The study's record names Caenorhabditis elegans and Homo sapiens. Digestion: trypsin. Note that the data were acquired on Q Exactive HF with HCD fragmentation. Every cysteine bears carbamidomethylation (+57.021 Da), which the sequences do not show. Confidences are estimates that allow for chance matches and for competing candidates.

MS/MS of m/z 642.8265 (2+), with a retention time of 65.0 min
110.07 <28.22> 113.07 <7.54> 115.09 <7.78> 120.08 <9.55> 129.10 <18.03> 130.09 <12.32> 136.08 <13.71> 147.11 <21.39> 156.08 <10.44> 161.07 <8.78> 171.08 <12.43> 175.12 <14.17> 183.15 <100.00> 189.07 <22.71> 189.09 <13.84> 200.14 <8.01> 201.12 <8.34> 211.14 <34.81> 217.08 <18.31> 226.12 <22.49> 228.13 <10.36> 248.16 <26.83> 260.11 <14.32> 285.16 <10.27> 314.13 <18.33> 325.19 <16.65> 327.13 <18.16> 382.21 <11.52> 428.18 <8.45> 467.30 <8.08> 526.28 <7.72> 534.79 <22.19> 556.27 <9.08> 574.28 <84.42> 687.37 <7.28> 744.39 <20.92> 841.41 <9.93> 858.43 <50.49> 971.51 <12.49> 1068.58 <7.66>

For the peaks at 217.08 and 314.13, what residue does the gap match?
gap=97.05; residue=proline (P); residue mass=97.05

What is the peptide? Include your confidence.
1. TDPINGLPNDTK, confident

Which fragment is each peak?
y1 = 147.11, y2 = 248.16, y5 = 574.28, y6 = 687.37, y7 = 744.39, y8 = 858.43, y9 = 971.51, y10 = 1068.58, y10++ = 534.79, b2 = 217.08, b3 = 314.13, y1-H2O = 129.10, y1-NH3 = 130.09, y5-H2O = 556.27, y8-NH3 = 841.41, y10-NH3++ = 526.28, a2 = 189.09, int PI-CO = 183.15, int IN-CO = 200.14, int PI = 211.14, int IN = 228.13, int ING = 285.16, int PIN = 325.19, int PND = 327.13, int PING = 382.21, int PNDT = 428.18

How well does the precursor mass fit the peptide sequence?
Theory gives m/z 642.8251; the error is then +2.1 ppm.

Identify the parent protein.
Calcium-transporting ATPase (mca-2, O76833, Caenorhabditis elegans), residues 45 to 56.

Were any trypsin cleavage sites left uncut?
None were missed.

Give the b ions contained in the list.
b2 and b3.